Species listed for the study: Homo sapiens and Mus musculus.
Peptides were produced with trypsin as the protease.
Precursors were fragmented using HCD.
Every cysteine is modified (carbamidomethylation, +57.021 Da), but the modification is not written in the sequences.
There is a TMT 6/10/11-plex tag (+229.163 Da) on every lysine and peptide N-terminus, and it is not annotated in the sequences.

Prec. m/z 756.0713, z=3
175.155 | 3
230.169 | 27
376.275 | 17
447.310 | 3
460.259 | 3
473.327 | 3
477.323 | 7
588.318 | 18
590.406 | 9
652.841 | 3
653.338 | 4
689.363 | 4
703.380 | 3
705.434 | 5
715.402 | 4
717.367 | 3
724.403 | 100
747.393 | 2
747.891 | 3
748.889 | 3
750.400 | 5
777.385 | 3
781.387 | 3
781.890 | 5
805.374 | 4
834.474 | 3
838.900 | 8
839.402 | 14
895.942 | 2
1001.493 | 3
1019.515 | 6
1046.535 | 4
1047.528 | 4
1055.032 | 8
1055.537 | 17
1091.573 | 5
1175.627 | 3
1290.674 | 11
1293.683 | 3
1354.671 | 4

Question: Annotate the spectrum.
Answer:
cleaved tag	230.17
y1	376.28
y2	477.32
b6++	588.32
y3	590.41
b7++	652.84
b7++ isotope	653.34
y4	705.43
p-NH3+++	750.40
b9++	781.39
b9++ isotope	781.89
y5	834.47
b10++	838.90
b10++ isotope	839.40
y7	1091.57
b6	1175.63

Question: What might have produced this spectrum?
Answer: SQKEEDEQEDLTK, 99%